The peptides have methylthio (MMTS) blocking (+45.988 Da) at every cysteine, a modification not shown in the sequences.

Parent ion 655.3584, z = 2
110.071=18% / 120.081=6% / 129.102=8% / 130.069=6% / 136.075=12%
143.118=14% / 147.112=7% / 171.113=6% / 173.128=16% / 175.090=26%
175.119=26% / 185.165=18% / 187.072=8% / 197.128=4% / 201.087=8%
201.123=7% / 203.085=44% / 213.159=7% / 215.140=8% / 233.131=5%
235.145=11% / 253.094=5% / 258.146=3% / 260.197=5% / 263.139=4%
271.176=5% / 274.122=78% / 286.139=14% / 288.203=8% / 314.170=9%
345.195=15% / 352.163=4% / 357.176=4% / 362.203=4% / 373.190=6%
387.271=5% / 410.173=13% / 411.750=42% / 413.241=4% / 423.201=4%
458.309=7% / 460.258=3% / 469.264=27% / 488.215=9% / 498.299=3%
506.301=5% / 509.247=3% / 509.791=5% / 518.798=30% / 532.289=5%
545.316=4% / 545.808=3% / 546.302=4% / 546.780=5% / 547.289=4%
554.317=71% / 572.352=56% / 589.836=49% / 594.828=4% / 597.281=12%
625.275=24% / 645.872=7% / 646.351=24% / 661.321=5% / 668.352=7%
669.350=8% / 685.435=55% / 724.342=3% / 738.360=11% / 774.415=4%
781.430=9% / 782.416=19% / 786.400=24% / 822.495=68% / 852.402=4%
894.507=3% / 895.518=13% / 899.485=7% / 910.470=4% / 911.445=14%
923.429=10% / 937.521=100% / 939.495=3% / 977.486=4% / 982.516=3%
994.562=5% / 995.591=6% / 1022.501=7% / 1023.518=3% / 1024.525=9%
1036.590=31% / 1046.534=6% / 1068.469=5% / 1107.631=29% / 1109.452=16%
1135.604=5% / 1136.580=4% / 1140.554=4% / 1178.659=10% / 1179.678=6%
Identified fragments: 110.071 (imm H); 143.118 (internal AV-CO); 171.113 (internal AV); 175.090 (a2); 175.119 (y1); 185.165 (internal VL-CO); 203.085 (b2); 213.159 (internal VL); 253.094 (internal DH); 271.176 (y2-NH3); 274.122 (b3); 286.139 (internal AVD); 288.203 (y2); 345.195 (a4); 352.163 (internal VDH); 357.176 (internal AAVD); 373.190 (b4); 387.271 (y3); 411.750 (y7^2+); 423.201 (internal AVDH); 458.309 (y4); 460.258 (y8-H2O^2+); 469.264 (y8^2+); 488.215 (b5); 509.791 (y9-H2O^2+); 518.798 (y9^2+); 545.316 (y10-H2O^2+); 545.808 (y10-NH3^2+); 554.317 (y10^2+); 572.352 (y5); 589.836 (y11^2+); 597.281 (a6); 625.275 (b6); 646.351 (precursor-H2O^2+); 685.435 (y6); 738.360 (b7); 822.495 (y7); 852.402 (b8); 937.521 (y8); 1022.501 (b10); 1036.590 (y9); 1107.631 (y10); 1178.659 (y11)
Peptide matches:
1. MAAVDHINAVLR, firm
Modified residues: none
Calculated mass: 1308.6972 Da
Precursor error: +3.8 ppm
Intensity explained: 72%
Cleavages seen: 11 of 11
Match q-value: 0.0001
Precursor neutral mass: 1308.702 Da
Probable co-eluting peptide: EALVIIHENIR, 2+, precursor 653.88. Ions: 201.087 (b2); 314.170 (b3); 413.241 (b4); 668.352 (y5); 781.430 (y6)

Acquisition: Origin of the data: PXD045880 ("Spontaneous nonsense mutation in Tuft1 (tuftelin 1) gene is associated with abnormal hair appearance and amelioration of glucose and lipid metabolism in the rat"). Species sampled: Rattus norvegicus. Digest: trypsin. The mass spectrometer used was Orbitrap Exploris 480, with HCD as the fragmentation method.